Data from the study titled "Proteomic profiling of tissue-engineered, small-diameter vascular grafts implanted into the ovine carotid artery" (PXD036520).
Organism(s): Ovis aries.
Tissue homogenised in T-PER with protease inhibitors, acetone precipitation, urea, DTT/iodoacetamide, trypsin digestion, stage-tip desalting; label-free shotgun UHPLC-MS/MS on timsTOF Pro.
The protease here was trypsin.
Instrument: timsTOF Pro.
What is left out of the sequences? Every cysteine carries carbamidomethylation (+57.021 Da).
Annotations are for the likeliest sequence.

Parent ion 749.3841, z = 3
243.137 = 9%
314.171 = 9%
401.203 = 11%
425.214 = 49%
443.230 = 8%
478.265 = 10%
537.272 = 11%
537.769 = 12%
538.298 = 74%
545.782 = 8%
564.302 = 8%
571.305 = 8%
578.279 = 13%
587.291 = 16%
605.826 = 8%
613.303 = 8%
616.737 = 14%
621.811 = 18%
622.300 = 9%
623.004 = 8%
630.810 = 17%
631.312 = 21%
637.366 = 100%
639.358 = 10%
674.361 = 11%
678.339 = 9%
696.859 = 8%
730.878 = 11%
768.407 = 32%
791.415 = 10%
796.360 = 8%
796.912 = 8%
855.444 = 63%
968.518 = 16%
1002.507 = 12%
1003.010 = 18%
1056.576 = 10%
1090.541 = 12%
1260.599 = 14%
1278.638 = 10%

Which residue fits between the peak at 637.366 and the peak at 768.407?
Between the peaks lies a gap of 131.041, matching methionine (M), for which the residue mass is 131.040.

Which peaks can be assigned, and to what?
243.137 b2
314.171 b3
401.203 b4
425.214 y3
538.298 y4
571.305 b6
587.291 b11-H2O++
630.810 b12-H2O++
631.312 b12-H2O++ iso1
637.366 y5
768.407 y6
855.444 y7
968.518 y8
1002.507 y18++
1003.010 y18++ iso1
1090.541 b10
1260.599 b12-H2O

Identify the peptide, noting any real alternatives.
ELASLGKEDFTSLSMVLYSR
Conf.: 99%